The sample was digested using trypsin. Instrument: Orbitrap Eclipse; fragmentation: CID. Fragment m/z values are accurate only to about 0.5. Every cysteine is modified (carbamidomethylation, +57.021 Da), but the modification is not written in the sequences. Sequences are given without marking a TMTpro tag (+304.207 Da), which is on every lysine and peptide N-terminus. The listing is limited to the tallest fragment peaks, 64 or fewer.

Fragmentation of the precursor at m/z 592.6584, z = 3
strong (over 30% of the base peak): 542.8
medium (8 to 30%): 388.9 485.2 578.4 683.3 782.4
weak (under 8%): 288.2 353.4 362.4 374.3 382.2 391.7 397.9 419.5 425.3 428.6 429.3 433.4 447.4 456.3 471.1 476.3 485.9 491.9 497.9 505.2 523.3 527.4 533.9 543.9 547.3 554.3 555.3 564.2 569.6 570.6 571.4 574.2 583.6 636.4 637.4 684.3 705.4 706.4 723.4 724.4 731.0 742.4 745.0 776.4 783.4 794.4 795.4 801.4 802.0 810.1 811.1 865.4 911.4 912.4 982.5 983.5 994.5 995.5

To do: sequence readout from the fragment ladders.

The precursor ion at m/z 592.6584 carries charge 3+, so its neutral mass is 1774.953 Da.

Beginning at water plus a proton (19.018), read the y ions from the C-terminus:
y 425.3: +406.3 = a gap, left open
y 554.3: +129.0 = E
y 683.3: +129.0 = E
y 782.4: +99.1 = V
y 911.4: +129.0 = E
y 982.5: +71.1 = A
How far from the last y ion to MH+? 793.5 = a gap that fits G + K(+304.21), after taking off the terminal +304.21 (order open)

b series, N-terminal end first, starting from the mass of a proton (1.007):
b2 523.3: +522.3 = a gap that fits A + F, or A + M(+15.99), or M + S, after taking off the terminal +304.21 (order open)
b3 636.4: +113.1 = L/I
b4 723.4: +87.0 = S
b5 794.4: +71.0 = A
b6 865.4: +71.0 = A
b7 994.5: +129.1 = E

From these steps alone: [522.3 Da]LSAAEVEE[406.3 Da]. Each L may be isoleucine.

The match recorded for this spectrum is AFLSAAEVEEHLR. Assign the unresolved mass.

The gap of 522.3 is [+304.2071]-AF, calculated 522.313.
The gap of 406.3 is HLR, calculated 406.244.
Its calculated mass is 1774.954 Da, and the precursor gives 1774.953.

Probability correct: 99%
Peak labels:
ion	m/z
b5-H2O^2	388.9
y6^2	391.7
y3	425.3
b6^2	433.4
y8^2	491.9
b7^2	497.9
b2	523.3
y9^2	527.4
y4	554.3
y4+i	555.3
b3	636.4
b3+i	637.4
y5	683.3
y5+i	684.3
b4-H2O	705.4
b4-H2O+i	706.4
b4	723.4
b4+i	724.4
b11^2	745.0
y6	782.4
y6+i	783.4
b5	794.4
b5+i	795.4
b12^2	801.4
b6	865.4
y7	911.4
y7+i	912.4
y8	982.5
y8+i	983.5
b7	994.5
b7+i	995.5